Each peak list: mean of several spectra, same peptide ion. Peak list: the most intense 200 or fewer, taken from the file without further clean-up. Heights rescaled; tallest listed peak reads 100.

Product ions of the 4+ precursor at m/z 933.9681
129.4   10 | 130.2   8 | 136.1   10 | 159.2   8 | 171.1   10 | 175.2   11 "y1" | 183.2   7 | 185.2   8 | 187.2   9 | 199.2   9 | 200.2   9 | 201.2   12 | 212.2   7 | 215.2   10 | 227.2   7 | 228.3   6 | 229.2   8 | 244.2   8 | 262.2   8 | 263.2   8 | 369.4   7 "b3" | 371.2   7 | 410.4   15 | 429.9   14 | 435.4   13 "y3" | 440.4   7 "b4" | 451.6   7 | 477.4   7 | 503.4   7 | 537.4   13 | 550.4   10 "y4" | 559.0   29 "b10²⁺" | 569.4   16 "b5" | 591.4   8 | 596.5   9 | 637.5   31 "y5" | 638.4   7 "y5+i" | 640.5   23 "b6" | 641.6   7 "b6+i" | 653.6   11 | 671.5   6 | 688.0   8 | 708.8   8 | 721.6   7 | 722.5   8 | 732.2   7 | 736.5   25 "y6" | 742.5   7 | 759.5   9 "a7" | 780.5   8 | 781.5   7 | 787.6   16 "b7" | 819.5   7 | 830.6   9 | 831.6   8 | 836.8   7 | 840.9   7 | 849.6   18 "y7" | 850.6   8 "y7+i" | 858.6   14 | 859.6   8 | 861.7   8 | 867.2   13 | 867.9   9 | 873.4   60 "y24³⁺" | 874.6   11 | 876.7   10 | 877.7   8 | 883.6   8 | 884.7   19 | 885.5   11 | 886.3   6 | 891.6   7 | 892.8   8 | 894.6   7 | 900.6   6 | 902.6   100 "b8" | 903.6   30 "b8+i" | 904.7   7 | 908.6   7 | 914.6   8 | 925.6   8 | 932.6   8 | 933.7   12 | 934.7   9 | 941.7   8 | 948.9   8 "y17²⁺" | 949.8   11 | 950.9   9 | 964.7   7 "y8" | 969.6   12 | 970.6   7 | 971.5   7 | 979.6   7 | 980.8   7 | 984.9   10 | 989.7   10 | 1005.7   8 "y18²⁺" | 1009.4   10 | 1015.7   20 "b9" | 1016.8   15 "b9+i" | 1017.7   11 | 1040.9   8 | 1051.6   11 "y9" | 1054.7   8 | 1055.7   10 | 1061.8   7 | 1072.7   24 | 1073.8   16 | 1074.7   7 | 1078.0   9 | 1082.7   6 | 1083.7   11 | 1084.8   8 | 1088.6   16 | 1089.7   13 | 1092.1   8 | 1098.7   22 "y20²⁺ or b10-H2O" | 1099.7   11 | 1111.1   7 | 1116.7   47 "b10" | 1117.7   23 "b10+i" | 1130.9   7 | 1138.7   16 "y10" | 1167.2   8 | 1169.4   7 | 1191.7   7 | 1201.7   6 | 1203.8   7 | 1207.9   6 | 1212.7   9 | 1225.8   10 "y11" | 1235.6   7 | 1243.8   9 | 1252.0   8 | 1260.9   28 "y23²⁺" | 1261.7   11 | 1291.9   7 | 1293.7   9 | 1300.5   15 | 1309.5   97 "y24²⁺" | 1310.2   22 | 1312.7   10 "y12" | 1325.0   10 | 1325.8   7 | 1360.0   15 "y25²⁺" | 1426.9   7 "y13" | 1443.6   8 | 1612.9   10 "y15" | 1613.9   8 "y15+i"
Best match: RVLAEAFDITPPNLDALHFGENSSSSDLVSDLFR [firm, 99%]
Calculated mass: 3731.8431 Da
Matched intensity: 43%
Bonds covered: 24 of 33

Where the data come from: Taxonomy: Zea mays. The fragmentation method was HCD. Fragment tolerance: 0.5 m/z.